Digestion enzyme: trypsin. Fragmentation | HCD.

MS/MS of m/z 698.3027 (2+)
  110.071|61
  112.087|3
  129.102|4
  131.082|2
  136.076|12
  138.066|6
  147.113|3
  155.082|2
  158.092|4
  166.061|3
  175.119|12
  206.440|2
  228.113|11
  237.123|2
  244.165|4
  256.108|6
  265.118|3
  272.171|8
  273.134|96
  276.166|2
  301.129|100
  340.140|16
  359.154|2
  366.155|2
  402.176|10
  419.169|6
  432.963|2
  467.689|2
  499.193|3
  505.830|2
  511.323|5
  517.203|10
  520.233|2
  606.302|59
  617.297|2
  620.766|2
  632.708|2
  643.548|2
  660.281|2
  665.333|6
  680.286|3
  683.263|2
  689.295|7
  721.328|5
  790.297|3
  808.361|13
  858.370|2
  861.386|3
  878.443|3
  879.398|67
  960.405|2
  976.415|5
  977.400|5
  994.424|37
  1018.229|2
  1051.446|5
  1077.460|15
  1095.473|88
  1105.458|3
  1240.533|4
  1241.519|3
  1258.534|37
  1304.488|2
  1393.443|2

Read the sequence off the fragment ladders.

Charge 2+ and m/z 698.3027 put the neutral mass of the precursor at 1394.591 Da.

y series, C-terminal end first, starting from the mass of water plus a proton (19.018):
y1 175.119: +156.101 = R
y2 276.166: +101.047 = T
y 606.302: +330.136 = an unresolved gap
y 721.328: +115.026 = D
y 808.361: +87.033 = S
y 879.398: +71.037 = A
y 994.424: +115.026 = perhaps D
y 1095.473: +101.049 = T
y 1258.534: +163.061 = Y
MH+ minus the last y ion: 137.06 = H

Take a proton (1.007) as the start and read the b series from the N-terminus:
b2 301.129: +300.122 = possibly H + Y, or N + W
b3 402.176: +101.047 = T
b4 517.203: +115.027 = perhaps D
b 790.297: +273.094 = possibly S + W
b 960.405: +170.108 = possibly A + V, or G + L/I
Beyond the last b ion, up to the whole peptide (MH+, less water): 417.18 = an unresolved gap

b 960.405 plus y 276.166 differs from the neutral mass plus two protons by 160.03 = C(+57.02)

Together the steps give HYT{115.027}ASD{170.108}C(cam)TR, with each open stretch written as its mass.

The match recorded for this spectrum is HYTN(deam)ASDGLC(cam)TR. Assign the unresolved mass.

115.027 Da is N(deam), whose residues add up to 115.027.
170.108 Da is GL, whose residues add up to 170.106.
Total: 1394.588 Da calculated, 1394.591 Da from the precursor.

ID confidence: firm, 99%
Interpreted peaks: 110.07 -> Imm-H, 112.09 -> Imm-R-NH3, 136.08 -> Imm-Y, 158.09 -> y1-NH3, 175.12 -> y1, 237.12 -> int(YT-CO), 265.12 -> int(YT), 273.13 -> a2, 276.17 -> y2, 301.13 -> b2, 402.18 -> b3, 419.17 -> y3-NH3, 499.19 -> b4-H2O, 517.20 -> b4, 606.30 -> y5, 620.77 -> y11-H2O++, 689.30 -> p-H2O++, 721.33 -> y6, 790.30 -> b7, 808.36 -> y7, 861.39 -> y8-H2O, 879.40 -> y8, 960.41 -> b9, 976.42 -> y9-H2O, 977.40 -> y9-NH3, 994.42 -> y9, 1077.46 -> y10-H2O, 1095.47 -> y10, 1240.53 -> y11-H2O, 1241.52 -> y11-NH3, 1258.53 -> y11